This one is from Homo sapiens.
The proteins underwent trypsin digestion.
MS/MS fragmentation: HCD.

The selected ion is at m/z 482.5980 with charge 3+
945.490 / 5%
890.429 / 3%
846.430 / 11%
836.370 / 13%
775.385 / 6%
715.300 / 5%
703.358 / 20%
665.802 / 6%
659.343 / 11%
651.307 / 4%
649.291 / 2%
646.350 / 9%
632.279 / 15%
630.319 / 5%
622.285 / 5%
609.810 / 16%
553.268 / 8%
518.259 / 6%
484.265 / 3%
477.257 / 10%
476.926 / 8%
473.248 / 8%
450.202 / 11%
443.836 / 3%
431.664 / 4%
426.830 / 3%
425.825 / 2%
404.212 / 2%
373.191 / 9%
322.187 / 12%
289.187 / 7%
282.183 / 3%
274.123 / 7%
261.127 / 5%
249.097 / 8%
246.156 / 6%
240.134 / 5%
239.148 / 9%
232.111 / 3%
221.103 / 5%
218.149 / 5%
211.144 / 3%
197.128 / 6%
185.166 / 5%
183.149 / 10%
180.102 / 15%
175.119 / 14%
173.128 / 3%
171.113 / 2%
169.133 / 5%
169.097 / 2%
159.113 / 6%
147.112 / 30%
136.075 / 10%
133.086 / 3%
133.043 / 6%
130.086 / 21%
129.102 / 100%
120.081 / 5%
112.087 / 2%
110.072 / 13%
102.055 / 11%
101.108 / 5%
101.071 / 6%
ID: KVLC(cam)VAEKNDAAK
Certainty: 99%
Mods: carbamidomethylation on C4
Molecular formula: C61H108N18O20S
Calculated monoisotopic mass: 1444.7708 Da
Error: +0.9 ppm
Bonds covered: 12 of 12
Protein: DNA topoisomerase 3-alpha (TOP3A, Q13472)
Measured neutral mass: 1444.772 Da
Fragment annotation:
ion	m/z
y1	147.112
y2	218.149
y3	289.187
y4	404.212
y5	518.259
y6	646.350
y7	775.385
y8	846.430
y9	945.490
y9^2+	473.248
y10^2+	553.268
y11^2+	609.810
y12^2+	659.343
y1-H2O	129.102
y1-NH3	130.086
b2-NH3	211.144
a1	101.108
prec-NH3^3+	476.926
internal VLC(cam)	373.191
immonium E	102.055
immonium C(cam)	133.043
prec-NH3^3+ isotope	477.257